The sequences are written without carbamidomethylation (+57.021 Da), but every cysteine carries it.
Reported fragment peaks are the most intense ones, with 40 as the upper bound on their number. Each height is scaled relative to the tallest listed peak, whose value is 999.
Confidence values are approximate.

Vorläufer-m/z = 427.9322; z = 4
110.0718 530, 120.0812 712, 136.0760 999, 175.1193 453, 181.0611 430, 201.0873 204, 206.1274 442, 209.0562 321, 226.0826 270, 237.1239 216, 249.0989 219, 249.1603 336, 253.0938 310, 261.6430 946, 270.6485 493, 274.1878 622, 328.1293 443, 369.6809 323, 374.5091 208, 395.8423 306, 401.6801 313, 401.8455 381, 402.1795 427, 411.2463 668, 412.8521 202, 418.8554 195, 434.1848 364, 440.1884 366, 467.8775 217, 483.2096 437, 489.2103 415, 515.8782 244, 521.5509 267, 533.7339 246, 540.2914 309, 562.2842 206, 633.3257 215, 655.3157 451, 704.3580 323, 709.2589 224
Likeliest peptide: ENFDHTYM[Oxidation]DEHVR 99%
Modifications: oxidation on M8
Molecular formula: C72H101N21O26S
Calculated monoisotopic mass: 1707.6947 Da
Explained intensity: 68%
Protein's organism: Homo sapiens
Peak annotations:
175.1193 y1
274.1878 y2
411.2463 y3
206.1274 y3(2+)
540.2914 y4
270.6485 y4(2+)
655.3157 y5
401.6801 y6(2+)
483.2096 y7(2+)
533.7339 y8(2+)
401.8455 y9(3+)
440.1884 y10(3+)
489.2103 y11(3+)
261.6430 y4-18(2+)
369.6809 y6-64(2+)
226.0826 b2-18
709.2589 b11-18(2+)
253.0938 int(DH)
402.1795 int(HTY)
110.0718 imm H
120.0812 imm F
136.0760 imm Y

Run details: Species sampled: Homo sapiens. The enzyme used for digestion was trypsin. Fragmentation was done with HCD.